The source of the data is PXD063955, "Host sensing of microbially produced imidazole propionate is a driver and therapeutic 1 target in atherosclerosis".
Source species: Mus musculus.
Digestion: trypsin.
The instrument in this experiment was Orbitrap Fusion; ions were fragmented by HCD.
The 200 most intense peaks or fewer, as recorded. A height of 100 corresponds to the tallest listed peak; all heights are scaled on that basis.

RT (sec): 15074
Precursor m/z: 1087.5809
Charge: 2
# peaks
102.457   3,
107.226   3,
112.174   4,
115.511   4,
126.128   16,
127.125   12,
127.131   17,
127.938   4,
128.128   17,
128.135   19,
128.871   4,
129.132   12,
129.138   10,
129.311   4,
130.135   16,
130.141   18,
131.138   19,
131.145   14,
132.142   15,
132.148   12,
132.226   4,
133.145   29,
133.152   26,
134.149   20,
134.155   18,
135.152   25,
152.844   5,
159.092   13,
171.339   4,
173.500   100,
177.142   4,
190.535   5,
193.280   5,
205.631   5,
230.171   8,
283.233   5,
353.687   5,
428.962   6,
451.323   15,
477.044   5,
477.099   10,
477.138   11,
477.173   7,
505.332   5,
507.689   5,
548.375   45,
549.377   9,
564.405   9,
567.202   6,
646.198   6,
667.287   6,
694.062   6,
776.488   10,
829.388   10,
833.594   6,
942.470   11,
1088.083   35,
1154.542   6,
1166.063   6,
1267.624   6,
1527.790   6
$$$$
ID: (tmtpro)-YC(cam)NSLPDIPFDPK(tmtpro) (0.99)
Formula: C87[13C]14H154N18[15N]4O28S | Theoretical neutral mass: 2173.1375 Da | Precursor error: +4.5 ppm | Matched intensity: 56% | Protein match: RNA polymerase II-associated factor 1 homolog (Paf1, Q8K2T8) | Location: 35-47 | Organism: Mus musculus | Observed mass: 2173.147 Da | Residues whose order the peaks leave open: Y1-S4, P6-D7, P9-D11
Marked peaks: 548.375 -> y2, 133.145 -> reporter, 133.152 -> reporter, 135.152 -> reporter, 134.149 -> reporter, 128.135 -> reporter, 131.138 -> reporter, 130.141 -> reporter, 134.155 -> reporter, 128.128 -> reporter, 127.131 -> reporter, 130.135 -> reporter, 126.128 -> reporter, 451.323 -> y1, 132.142 -> reporter, 131.145 -> reporter, 129.132 -> reporter, 132.148 -> reporter, 127.125 -> reporter, 942.470 -> b5, 129.138 -> reporter, 829.388 -> b4, 549.377 -> y2 13C, 1154.542 -> b7, 1267.624 -> b8